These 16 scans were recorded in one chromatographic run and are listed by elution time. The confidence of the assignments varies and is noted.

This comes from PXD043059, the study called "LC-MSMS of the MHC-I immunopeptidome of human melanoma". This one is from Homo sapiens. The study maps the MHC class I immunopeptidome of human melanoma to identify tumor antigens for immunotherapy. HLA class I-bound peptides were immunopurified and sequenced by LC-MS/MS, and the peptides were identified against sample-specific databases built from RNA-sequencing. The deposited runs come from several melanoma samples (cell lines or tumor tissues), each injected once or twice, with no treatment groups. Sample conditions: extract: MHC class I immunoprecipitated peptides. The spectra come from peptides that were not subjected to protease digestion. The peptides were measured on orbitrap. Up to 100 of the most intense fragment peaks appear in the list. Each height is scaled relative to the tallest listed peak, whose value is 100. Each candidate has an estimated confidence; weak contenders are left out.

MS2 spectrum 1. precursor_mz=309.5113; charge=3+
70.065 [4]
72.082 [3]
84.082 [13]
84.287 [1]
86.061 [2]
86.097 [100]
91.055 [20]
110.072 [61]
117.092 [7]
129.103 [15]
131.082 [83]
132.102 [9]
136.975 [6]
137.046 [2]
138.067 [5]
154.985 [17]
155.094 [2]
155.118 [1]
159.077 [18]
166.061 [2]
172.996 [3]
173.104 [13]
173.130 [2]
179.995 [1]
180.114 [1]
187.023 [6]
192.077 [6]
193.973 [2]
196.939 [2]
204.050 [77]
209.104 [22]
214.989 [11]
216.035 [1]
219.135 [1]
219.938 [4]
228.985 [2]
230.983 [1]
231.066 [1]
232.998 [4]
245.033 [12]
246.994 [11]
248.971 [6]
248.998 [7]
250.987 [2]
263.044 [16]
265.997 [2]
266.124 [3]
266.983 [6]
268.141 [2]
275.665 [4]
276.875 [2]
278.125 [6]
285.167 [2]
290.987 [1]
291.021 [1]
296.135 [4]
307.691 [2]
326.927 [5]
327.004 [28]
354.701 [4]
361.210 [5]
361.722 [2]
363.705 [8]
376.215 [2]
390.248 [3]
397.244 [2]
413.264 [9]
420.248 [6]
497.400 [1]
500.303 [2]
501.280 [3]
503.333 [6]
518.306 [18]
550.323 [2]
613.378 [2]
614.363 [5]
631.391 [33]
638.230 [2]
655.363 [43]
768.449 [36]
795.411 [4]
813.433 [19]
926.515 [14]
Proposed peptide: SAHQRKSL (95%)
Peak assignments: 86.097 [Imm-L/I]; 131.082 [a2]; 110.072 [Imm-H]; 768.449 [y6]; 631.391 [y5]; 209.104 [int. AH]; 159.077 [b2]; 926.515 [precursor]; 84.082 [Imm-K-NH3]; 132.102 [y1]; 413.264 [int. QRK]; 420.248 [y7^2]; 503.333 [y4]; 278.125 [b3-H2O]; 614.363 [y5-NH3]; 296.135 [b3]; 354.701 [b6^2]; 266.124 [int. HQ]; 613.378 [y5-H2O]; 376.215 [y6-NH3^2]; 307.691 [y5-NH3^2]; 550.323 [int. HQRK]; 285.167 [int. QR]; 268.141 [a3]; 219.135 [y2]

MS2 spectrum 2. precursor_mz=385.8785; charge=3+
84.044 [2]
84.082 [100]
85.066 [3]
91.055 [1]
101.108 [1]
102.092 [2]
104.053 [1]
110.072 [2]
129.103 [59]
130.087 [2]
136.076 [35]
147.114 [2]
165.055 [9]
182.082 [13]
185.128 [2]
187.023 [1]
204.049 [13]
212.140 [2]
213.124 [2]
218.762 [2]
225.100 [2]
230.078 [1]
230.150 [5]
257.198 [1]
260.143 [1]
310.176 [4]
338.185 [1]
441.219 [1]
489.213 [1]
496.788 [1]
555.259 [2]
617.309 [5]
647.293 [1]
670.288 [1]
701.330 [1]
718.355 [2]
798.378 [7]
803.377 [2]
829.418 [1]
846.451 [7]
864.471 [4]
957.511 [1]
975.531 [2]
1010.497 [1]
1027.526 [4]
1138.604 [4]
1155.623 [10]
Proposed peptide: KTKKDNMKY (99%)
Peak assignments: 84.082 [Imm-K-NH3]; 136.076 [Imm-Y]; 182.082 [y1]; 1155.623 [precursor]; 846.451 [b7]; 798.378 [y6]; 230.150 [b2]; 1027.526 [y8]; 310.176 [y2]; 212.140 [b2-H2O]; 555.259 [y4]; 213.124 [b2-NH3]; 670.288 [y5]; 104.053 [Imm-M]; 101.108 [a1]; 1010.497 [y8-NH3]; 489.213 [int. KDNM]; 829.418 [b7-NH3]; 441.219 [y3]; 957.511 [b8-NH3]

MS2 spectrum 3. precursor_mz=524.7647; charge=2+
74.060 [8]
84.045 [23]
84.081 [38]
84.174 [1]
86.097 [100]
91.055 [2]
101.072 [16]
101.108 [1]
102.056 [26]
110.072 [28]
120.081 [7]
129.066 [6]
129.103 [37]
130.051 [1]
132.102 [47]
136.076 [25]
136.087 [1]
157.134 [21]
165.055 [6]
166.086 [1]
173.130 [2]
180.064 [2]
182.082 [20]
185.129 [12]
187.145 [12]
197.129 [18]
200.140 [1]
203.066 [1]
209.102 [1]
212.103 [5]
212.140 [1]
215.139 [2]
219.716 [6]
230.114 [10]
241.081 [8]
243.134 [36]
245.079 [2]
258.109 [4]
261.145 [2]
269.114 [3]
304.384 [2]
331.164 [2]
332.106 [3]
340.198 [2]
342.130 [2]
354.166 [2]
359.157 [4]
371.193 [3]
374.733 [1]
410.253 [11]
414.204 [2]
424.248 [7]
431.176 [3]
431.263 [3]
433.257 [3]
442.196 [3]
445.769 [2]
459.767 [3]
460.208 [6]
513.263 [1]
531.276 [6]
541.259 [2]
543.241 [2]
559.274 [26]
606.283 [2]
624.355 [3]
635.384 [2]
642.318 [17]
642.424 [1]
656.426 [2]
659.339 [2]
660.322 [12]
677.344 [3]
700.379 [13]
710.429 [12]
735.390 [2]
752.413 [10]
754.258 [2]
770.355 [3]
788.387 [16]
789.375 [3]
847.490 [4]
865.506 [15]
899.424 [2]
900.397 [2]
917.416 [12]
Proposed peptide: KSDEVTQEI (95%)
Peak assignments: 86.097 [Imm-L/I]; 132.102 [y1]; 84.081 [Imm-K-NH3]; 243.134 [y2-H2O]; 559.274 [b5]; 102.056 [Imm-E]; 84.045 [Imm-E-H2O]; 642.318 [b6-H2O]; 788.387 [b7]; 101.072 [Imm-Q]; 917.416 [b8]; 660.322 [b6]; 74.060 [Imm-T]; 531.276 [a5]; 460.208 [b4]; 359.157 [int. TQE]; 442.196 [b4-H2O]; 371.193 [y3-H2O]; 770.355 [b7-H2O]; 431.176 [int. SDEV]; 899.424 [b8-H2O]; 541.259 [b5-H2O]; 900.397 [b8-NH3]; 331.164 [b3]; 261.145 [y2]; 101.108 [a1]
Another precursor seems to contribute: ALLQRQHAL/2 at m/z 525.32, with 185.129 [b2]; 340.198 [y3]; 624.355 [y5]; 710.429 [b6]; 847.490 [b7]; 865.506 [y7]

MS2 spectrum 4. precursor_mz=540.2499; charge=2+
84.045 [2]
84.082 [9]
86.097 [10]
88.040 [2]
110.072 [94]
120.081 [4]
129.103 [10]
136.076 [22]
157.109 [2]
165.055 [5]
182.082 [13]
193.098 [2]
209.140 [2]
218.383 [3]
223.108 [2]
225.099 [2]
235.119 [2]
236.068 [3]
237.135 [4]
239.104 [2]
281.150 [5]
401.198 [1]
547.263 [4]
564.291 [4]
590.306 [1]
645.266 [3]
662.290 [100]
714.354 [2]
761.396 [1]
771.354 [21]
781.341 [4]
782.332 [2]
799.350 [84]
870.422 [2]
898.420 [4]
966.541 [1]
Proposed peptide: RGADFDHVY (90%)
Peak assignments: 662.290 [b6]; 110.072 [Imm-H]; 799.350 [b7]; 136.076 [Imm-Y]; 771.354 [a7]; 182.082 [y1]; 281.150 [y2]; 898.420 [b8]; 781.341 [b7-H2O]; 547.263 [b5]; 120.081 [Imm-F]; 237.135 [int. HV]; 645.266 [b6-NH3]; 209.140 [int. HV-CO]; 88.040 [Imm-D]; 870.422 [a8]

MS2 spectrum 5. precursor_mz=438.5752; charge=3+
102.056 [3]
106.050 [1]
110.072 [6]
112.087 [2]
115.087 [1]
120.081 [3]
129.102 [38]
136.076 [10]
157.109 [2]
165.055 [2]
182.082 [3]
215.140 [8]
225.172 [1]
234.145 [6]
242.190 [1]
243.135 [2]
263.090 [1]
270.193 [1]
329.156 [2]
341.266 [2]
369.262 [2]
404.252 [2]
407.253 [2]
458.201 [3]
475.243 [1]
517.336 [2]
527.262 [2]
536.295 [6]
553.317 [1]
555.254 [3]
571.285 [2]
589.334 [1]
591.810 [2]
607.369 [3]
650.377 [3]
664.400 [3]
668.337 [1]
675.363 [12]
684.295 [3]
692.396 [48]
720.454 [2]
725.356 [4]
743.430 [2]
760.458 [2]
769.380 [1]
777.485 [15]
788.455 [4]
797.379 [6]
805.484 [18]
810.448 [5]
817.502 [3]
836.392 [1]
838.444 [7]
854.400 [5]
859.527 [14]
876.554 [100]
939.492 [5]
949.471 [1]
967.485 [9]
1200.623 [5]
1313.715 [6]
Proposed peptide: LEGRDPELGLKS (90%)
Peak assignments: 967.485 [b9]; 215.140 [a2]; 1313.715 [precursor]; 797.379 [b7]; 234.145 [y2]; 536.295 [y10^2]; 939.492 [a9]; 1200.623 [y11]; 102.056 [Imm-E]; 243.135 [b2]; 112.087 [Imm-R-NH3]; 571.285 [b5]; 404.252 [y4]; 517.336 [y5]; 743.430 [y7]; 591.810 [y11-H2O^2]; 668.337 [b6]; 949.471 [b9-H2O]; 769.380 [a7]; 475.243 [b9-H2O^2]; 106.050 [y1]

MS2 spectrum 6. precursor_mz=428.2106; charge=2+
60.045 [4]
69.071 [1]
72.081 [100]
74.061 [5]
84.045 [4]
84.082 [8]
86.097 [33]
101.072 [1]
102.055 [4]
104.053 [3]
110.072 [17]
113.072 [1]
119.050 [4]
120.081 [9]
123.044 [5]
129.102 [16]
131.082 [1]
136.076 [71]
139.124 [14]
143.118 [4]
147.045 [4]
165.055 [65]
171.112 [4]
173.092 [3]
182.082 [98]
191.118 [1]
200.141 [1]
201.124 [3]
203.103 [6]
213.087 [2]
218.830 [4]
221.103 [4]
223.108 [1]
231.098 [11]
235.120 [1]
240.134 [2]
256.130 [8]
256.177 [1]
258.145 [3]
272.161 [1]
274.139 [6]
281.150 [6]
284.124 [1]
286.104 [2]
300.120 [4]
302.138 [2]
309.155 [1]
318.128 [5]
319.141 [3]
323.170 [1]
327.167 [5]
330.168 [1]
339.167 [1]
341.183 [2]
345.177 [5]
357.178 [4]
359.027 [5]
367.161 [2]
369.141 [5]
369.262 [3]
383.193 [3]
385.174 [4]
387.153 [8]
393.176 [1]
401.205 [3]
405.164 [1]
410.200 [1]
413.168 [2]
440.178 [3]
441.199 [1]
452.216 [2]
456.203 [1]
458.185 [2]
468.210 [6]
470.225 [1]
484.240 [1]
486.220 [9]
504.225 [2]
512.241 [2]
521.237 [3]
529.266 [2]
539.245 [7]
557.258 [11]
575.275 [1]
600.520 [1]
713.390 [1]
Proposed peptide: TESSVAVY (95%)
Peak assignments: 72.081 [Imm-V]; 182.082 [y1]; 136.076 [Imm-Y]; 231.098 [b2]; 557.258 [b6-H2O]; 486.220 [b5-H2O]; 256.130 [int. SSV-H2O]; 387.153 [b4-H2O]; 203.103 [a2]; 274.139 [int. SSV]; 281.150 [y2]; 74.061 [a1]; 318.128 [b3]; 345.177 [int. SSVA]; 171.112 [int. VA]; 143.118 [int. VA-CO]; 84.045 [Imm-E-H2O]; 300.120 [b3-H2O]; 60.045 [Imm-S]; 102.055 [Imm-E]; 258.145 [int. SVA]; 213.087 [b2-H2O]; 240.134 [int. SVA-H2O]; 504.225 [b5]; 575.275 [b6]; 405.164 [b4]

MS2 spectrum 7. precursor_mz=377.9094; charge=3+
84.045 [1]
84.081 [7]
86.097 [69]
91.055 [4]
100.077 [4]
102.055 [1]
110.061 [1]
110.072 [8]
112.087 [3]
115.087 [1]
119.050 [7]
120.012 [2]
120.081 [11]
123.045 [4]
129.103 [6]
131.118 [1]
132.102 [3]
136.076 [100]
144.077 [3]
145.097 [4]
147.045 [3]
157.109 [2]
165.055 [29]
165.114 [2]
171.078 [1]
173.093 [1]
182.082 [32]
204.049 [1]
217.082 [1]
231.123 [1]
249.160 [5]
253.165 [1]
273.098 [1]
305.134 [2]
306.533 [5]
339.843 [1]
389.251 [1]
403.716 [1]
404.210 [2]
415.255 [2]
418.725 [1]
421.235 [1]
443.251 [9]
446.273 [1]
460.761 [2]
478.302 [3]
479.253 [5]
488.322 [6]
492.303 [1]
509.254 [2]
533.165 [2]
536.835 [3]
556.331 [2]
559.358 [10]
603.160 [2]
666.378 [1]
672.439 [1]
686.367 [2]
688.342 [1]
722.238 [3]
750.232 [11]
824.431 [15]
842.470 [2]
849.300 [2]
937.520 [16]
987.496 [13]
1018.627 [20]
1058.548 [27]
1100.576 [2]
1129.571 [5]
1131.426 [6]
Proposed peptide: RRFLAVRTL (98%)
Peak assignments: 86.097 [Imm-L/I]; 120.081 [Imm-F]; 559.358 [y5]; 443.251 [b3-NH3]; 488.322 [y4]; 112.087 [Imm-R-NH3]; 132.102 [y1]; 157.109 [b2^2]; 556.331 [b4-NH3]; 672.439 [y6]; 492.303 [b8-NH3^2]; 389.251 [y3]

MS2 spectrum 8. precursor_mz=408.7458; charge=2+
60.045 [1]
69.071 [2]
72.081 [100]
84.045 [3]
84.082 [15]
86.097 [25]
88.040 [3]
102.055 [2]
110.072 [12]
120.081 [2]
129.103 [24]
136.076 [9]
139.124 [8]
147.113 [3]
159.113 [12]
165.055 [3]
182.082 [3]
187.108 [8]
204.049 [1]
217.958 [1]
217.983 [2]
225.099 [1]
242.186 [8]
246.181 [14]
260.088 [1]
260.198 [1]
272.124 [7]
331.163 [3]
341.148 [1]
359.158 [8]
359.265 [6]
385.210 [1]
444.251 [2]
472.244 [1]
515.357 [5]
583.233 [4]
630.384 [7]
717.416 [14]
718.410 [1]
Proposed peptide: VSDGVIKV (98%)
Peak assignments: 72.081 [Imm-V]; 86.097 [Imm-L/I]; 84.082 [Imm-K-NH3]; 246.181 [y2]; 717.416 [y7]; 159.113 [a2]; 359.158 [b4]; 187.108 [b2]; 242.186 [int. IK]; 630.384 [y6]; 272.124 [int. DGV]; 359.265 [y3]; 515.357 [y5]; 88.040 [Imm-D]; 331.163 [a4]; 260.088 [int. SDG]; 341.148 [b4-H2O]; 60.045 [Imm-S]; 385.210 [int. DGVI]

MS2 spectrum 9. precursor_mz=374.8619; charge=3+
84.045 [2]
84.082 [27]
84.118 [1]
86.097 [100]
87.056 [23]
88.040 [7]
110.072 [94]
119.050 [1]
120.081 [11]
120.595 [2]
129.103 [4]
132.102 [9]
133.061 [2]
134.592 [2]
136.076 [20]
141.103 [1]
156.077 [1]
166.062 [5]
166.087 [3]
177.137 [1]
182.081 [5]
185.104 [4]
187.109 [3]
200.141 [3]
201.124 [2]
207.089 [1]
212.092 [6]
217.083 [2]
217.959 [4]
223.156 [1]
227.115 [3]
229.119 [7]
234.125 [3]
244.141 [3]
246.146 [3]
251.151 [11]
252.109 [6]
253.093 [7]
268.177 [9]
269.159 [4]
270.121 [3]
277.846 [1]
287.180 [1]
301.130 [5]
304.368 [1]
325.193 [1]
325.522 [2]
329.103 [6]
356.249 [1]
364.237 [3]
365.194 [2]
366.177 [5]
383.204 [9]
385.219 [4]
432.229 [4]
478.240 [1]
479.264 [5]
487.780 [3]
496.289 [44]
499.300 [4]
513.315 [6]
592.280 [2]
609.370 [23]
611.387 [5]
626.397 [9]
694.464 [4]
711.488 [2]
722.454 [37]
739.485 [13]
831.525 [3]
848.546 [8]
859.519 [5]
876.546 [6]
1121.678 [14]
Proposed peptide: unassigned

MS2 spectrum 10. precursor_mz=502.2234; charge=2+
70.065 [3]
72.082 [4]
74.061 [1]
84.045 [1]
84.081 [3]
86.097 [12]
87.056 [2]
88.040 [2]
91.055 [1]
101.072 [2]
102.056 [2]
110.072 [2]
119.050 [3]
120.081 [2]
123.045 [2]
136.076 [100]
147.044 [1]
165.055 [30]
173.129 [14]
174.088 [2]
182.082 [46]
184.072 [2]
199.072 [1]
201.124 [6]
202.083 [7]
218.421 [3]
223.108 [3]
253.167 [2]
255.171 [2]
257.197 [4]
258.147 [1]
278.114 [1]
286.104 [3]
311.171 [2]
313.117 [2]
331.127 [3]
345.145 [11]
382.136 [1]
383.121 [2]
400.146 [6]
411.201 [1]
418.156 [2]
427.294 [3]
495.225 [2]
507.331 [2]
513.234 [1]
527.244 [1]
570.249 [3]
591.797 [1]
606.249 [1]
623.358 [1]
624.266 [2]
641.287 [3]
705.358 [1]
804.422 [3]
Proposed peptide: NSESIGAYY (85%)
Peak assignments: 136.076 [Imm-Y]; 182.082 [y1]; 173.129 [int. SI-CO]; 86.097 [Imm-L/I]; 345.145 [y2]; 202.083 [b2]; 201.124 [int. SI]; 400.146 [b4-H2O]; 331.127 [b3]; 641.287 [b7-H2O]; 570.249 [b6-H2O]; 313.117 [b3-H2O]; 87.056 [a1]; 102.056 [Imm-E]; 174.088 [a2]; 418.156 [b4]; 184.072 [b2-H2O]; 258.147 [int. SIG]; 84.045 [Imm-E-H2O]; 513.234 [b5-H2O]

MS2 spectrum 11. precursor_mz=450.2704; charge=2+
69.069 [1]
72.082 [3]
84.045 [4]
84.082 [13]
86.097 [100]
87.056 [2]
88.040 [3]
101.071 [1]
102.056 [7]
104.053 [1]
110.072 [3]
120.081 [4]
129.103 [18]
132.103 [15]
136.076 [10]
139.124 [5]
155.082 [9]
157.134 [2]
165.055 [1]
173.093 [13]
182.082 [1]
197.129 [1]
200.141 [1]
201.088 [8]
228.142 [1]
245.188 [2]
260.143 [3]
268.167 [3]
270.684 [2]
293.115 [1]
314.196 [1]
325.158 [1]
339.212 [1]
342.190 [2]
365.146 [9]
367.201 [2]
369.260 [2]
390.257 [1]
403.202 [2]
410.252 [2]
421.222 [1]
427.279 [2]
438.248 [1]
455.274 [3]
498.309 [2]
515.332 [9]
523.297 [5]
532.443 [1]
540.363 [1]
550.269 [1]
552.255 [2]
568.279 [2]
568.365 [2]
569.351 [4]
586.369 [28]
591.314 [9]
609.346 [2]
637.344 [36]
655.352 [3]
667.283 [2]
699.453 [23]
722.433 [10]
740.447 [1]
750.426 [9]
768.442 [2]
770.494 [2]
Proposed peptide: EALARNLL (95%)
Peak assignments: 86.097 [Imm-L/I]; 637.344 [b6-H2O]; 586.369 [y5]; 699.453 [y6]; 132.103 [y1]; 173.093 [a2]; 750.426 [b7-H2O]; 515.332 [y4]; 201.088 [b2]; 102.056 [a1]; 523.297 [b5-H2O]; 84.045 [Imm-E-H2O]; 455.274 [int. LARN]; 655.352 [b6]; 342.190 [int. ARN]; 770.494 [y7]; 245.188 [y2]; 498.309 [y4-NH3]; 87.056 [Imm-N]; 768.442 [b7]; 367.201 [b4-H2O]; 740.447 [a7]

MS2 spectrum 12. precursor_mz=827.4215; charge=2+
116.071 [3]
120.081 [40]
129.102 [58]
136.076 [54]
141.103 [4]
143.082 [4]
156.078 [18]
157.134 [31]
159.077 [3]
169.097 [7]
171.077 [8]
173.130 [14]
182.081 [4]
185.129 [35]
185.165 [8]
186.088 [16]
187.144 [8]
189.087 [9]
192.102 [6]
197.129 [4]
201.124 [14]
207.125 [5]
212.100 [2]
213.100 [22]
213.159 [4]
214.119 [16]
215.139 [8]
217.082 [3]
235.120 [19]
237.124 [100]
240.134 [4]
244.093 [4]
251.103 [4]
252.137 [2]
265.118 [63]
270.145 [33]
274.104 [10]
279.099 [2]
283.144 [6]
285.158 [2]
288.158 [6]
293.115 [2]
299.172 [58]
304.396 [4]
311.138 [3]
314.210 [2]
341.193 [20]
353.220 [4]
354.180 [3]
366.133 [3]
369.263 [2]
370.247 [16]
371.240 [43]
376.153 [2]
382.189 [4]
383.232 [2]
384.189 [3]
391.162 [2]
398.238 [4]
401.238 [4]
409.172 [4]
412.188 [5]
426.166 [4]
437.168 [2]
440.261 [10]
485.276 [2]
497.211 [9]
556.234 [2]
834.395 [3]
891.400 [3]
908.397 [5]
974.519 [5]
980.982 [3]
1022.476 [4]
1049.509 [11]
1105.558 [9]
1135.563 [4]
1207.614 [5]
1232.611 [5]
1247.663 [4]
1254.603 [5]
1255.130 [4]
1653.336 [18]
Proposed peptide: no confident match

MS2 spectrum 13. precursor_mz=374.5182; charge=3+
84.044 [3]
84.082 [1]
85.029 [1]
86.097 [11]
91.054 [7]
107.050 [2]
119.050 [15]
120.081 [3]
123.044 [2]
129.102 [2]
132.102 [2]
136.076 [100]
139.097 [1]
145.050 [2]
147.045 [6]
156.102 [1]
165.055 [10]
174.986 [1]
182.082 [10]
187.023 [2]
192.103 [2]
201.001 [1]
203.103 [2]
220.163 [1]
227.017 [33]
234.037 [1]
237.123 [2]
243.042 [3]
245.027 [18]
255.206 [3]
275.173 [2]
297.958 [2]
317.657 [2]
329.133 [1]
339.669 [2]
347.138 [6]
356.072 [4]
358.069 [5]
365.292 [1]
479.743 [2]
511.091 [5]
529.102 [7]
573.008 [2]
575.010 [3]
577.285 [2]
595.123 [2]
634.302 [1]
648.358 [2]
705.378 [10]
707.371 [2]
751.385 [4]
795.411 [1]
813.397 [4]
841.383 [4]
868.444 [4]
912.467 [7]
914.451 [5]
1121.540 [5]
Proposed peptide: no reliable match

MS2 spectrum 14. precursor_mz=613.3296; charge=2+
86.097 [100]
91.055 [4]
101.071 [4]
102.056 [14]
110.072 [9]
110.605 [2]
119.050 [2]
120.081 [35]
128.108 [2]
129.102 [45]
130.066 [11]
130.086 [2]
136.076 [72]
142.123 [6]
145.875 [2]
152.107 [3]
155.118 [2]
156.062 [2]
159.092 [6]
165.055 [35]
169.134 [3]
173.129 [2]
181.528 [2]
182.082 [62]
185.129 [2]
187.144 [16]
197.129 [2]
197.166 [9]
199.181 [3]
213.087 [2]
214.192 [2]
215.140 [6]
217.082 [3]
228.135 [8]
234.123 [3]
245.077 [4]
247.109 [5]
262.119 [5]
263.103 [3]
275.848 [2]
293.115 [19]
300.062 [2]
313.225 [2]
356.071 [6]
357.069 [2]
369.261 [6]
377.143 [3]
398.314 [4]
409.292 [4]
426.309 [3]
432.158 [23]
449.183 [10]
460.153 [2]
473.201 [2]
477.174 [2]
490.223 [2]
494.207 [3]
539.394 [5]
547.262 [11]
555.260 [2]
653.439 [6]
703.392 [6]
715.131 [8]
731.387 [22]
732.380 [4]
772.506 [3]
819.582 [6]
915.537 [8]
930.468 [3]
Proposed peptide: KIAILNFDEY (95%)
Peak assignments: 86.097 [Imm-L/I]; 136.076 [Imm-Y]; 182.082 [y1]; 120.081 [Imm-F]; 293.115 [y2-H2O]; 102.056 [Imm-E]; 915.537 [b8]; 228.135 [int. LN]; 653.439 [b6]; 539.394 [b5]; 262.119 [int. NF]; 245.077 [int. DE]; 398.314 [a4]; 426.309 [b4]; 263.103 [int. FD]; 234.123 [int. NF-CO]; 217.082 [int. DE-CO]; 313.225 [b3]; 185.129 [int. IA]; 214.192 [a2]

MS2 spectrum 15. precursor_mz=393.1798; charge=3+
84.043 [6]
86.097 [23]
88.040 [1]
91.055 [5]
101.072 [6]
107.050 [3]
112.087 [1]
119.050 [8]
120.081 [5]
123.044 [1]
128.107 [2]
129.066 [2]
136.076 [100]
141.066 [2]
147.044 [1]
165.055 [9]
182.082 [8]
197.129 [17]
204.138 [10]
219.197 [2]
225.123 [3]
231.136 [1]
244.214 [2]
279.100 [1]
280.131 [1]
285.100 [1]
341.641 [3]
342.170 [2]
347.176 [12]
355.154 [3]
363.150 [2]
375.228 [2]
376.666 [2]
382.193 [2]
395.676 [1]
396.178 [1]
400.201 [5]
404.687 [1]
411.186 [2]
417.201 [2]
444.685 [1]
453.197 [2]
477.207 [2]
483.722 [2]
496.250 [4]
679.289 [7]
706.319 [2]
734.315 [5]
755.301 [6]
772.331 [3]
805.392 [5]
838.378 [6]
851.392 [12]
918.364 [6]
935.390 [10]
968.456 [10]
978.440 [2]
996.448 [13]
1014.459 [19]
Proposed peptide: no peptide assigned

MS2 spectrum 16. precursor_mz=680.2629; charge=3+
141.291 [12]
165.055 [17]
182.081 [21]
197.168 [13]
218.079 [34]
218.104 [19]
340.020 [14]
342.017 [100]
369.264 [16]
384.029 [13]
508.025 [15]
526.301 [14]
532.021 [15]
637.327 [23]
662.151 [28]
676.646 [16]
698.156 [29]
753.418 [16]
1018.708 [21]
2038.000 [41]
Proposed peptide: no confident match